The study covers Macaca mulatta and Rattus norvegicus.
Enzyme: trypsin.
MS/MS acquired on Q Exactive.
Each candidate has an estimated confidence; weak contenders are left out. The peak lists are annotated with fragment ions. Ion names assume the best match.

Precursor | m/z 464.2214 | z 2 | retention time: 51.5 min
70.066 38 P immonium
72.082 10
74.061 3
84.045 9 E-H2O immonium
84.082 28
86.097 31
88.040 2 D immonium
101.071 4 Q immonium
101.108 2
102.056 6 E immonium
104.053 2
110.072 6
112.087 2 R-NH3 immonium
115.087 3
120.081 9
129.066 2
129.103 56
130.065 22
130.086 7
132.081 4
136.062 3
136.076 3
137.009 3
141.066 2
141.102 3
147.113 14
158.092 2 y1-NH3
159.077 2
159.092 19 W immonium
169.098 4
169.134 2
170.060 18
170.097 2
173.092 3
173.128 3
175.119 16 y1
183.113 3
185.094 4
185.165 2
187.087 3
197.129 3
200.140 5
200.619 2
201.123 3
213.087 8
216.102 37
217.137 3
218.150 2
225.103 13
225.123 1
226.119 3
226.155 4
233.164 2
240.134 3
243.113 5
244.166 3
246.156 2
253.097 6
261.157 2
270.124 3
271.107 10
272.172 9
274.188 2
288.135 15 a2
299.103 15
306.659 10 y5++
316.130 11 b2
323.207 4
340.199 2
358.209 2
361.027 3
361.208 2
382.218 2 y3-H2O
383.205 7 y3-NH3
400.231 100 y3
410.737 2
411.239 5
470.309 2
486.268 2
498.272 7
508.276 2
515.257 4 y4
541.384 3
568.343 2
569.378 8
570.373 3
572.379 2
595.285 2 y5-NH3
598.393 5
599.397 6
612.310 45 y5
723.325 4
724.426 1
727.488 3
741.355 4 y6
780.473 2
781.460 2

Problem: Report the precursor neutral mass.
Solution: 926.428 Da = 2 × (m/z − 1.00728).

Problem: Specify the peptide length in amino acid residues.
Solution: Residue count: 7.

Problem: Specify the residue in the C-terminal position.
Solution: Arginine [R].

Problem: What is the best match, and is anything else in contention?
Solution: WEPDPQR
Estimated confidence: 99%